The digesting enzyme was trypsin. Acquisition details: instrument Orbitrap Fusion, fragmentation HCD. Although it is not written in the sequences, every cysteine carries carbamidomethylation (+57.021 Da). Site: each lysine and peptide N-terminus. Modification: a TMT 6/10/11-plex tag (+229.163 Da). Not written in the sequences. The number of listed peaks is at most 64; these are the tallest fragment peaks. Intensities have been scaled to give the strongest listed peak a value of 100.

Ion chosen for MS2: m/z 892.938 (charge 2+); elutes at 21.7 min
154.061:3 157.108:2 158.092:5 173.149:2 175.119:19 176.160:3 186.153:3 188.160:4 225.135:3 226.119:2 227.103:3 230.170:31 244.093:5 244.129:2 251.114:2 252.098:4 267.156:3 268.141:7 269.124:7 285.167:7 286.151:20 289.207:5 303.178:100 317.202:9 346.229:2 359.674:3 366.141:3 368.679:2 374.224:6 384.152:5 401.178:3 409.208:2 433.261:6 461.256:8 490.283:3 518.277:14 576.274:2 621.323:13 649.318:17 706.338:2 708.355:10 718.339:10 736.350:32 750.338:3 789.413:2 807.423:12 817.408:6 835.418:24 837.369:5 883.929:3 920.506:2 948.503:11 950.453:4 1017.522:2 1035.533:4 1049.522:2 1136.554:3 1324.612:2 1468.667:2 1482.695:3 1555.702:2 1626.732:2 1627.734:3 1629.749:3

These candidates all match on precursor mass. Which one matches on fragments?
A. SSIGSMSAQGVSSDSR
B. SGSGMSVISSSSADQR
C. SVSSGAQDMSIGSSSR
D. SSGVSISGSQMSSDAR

B - SGSGMSVISSSSADQR.

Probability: 99%
Ions assigned: y1-H2O = 157.108, y1-NH3 = 158.092, y1 = 175.119, whole tag = 230.170, int DQ = 244.093, y2-H2O = 285.167, y2-NH3 = 286.151, a1 = 289.207, y2 = 303.178, b1 = 317.202, a2 = 346.229, b2 = 374.224, y3-NH3 = 401.178, a3 = 433.261, b3 = 461.256, a4 = 490.283, b4 = 518.277, y5 = 576.274, a5 = 621.323, b5 = 649.318, a6 = 708.355, b6-H2O = 718.339, b6 = 736.350, y7 = 750.338, a7 = 807.423, b7-H2O = 817.408, b7 = 835.418, y8 = 837.369, p-H2O 2+ = 883.929, a8 = 920.506, b8 = 948.503, y9 = 950.453, b9-H2O = 1017.522, b9 = 1035.533, y10 = 1049.522, y11 = 1136.554, y13 = 1324.612, y15 = 1468.667, b14 = 1482.695